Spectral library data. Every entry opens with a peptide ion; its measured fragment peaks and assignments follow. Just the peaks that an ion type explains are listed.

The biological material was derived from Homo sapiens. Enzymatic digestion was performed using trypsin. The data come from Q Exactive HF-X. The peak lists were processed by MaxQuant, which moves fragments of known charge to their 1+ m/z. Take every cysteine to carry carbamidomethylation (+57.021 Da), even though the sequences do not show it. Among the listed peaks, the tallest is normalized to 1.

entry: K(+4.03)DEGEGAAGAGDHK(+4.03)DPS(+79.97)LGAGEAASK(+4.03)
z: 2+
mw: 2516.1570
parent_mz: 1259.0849
mass_to_charge: [380.245, 563.264, 566.308, 694.367, 762.355, 807.452, 890.414, 947.437, 973.528, 1062.466, 1071.500, 1088.556, 1135.044, 1199.523, 1331.647, 1357.735, 1428.662, 1446.673, 1455.709, 2039.944, 2043.007, 2110.997, 2172.041, 2182.019, 2252.017]
abundance: [0.066, 0.048, 0.070, 0.099, 0.063, 0.061, 0.069, 0.050, 0.810, 0.398, 0.267, 0.076, 0.075, 0.113, 0.157, 0.233, 0.306, 1.000, 0.075, 0.083, 0.089, 0.072, 0.230, 0.191, 0.076]
assignment: ["y4", "b5", "y6", "y8", "b8", "y9", "b10", "b11", "y11-H3PO4", "b12", "y11", "y12-H3PO4", "b25-H3PO4++", "b13", "b14", "y14-H3PO4", "b15-H2O", "b15", "y14", "b22-H3PO4", "y23-H3PO4", "b23-H3PO4", "y24-H3PO4", "b24-H3PO4", "y24-H2O"]
Assignment confidence: 99%

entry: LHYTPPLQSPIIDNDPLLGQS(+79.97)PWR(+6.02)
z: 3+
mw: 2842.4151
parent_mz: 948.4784
mass_to_charge: [211.144, 251.151, 298.177, 324.226, 414.215, 436.256, 439.256, 458.189, 464.272, 497.252, 515.263, 523.286, 533.293, 558.799, 631.271, 661.351, 668.325, 709.368, 718.373, 816.350, 822.453, 831.456, 929.433, 932.496, 944.544, 950.511, 1019.532, 1037.543, 1041.594, 1116.109, 1116.592, 1121.553, 1134.591, 1139.573, 1247.679, 1254.600, 1270.664, 1360.763, 1368.649, 1385.695, 1466.649, 1483.667, 1498.776, 1596.752, 1686.844, 1704.861, 1708.914, 1801.914, 1806.895, 2213.173, 2329.174]
abundance: [0.178, 0.227, 0.076, 0.077, 0.150, 0.145, 0.073, 0.091, 0.326, 0.061, 0.264, 0.147, 0.089, 0.081, 0.089, 0.057, 0.184, 0.094, 0.512, 0.533, 0.213, 0.260, 0.284, 0.061, 0.072, 0.345, 0.470, 0.521, 0.754, 0.067, 0.082, 0.059, 0.103, 1.000, 0.375, 0.074, 0.110, 0.089, 0.155, 0.238, 0.053, 0.208, 0.119, 0.067, 0.093, 0.234, 0.095, 0.078, 0.047, 0.043, 0.061]
assignment: ["internal PL", "b2", "internal SPI", "internal PII", "b3", "internal PPLQ", "internal PIID", "internal IDND", "y3", "b4-H2O", "b4", "internal PPLQS", "y4-H3PO4", "b10-H2O++", "y4", "y5-H3PO4", "internal PIIDND", "b6", "y6-H3PO4", "y6", "b7", "y7-H3PO4", "y7", "b8-H2O", "y8-H3PO4", "b8", "b9-H2O", "b9", "y9-H3PO4", "y20-H3PO4++", "b10-H2O", "y9-H2O", "b10", "y9", "b11", "y10", "y11-H3PO4", "b12", "y11", "y12-H3PO4", "y12-NH3", "y12", "y13-H3PO4", "y13", "b15-H2O", "b15", "y15-H3PO4", "b16", "y15", "b20", "y20"]
Assignment confidence: 99%

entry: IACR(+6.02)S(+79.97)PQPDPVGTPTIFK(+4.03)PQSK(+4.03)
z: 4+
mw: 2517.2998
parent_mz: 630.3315
mass_to_charge: [213.087, 226.119, 238.170, 254.150, 310.140, 355.198, 409.207, 459.258, 463.282, 567.279, 576.300, 591.382, 595.403, 597.362, 674.280, 742.470, 801.414, 855.552, 871.395, 899.389, 956.601, 1013.486, 1053.654, 1111.476, 1154.711, 1193.715, 1211.721, 1310.784, 1389.838, 1407.845, 1619.927]
abundance: [0.281, 0.052, 0.036, 0.057, 0.029, 0.167, 0.042, 0.031, 0.268, 0.030, 0.115, 0.042, 0.079, 0.025, 0.043, 0.171, 0.246, 0.071, 0.170, 0.493, 0.072, 0.022, 1.000, 0.107, 0.039, 0.029, 0.417, 0.047, 0.149, 0.792, 0.177]
assignment: ["internal PD", "internal PQ", "y2", "internal PVG", "internal PDP", "internal PVGT", "internal PDPV", "internal PTIF", "y4", "internal PDPVGT", "b5-H3PO4", "internal PTIFK(+4.03)", "y5", "y11-H2O++", "b5", "y6", "b7-H3PO4", "y7", "a7", "b7", "y8", "b9-H3PO4", "y9", "b9", "y10", "y11-H2O", "y11", "y12", "y13-H2O", "y13", "y15"]
Assignment confidence: 99%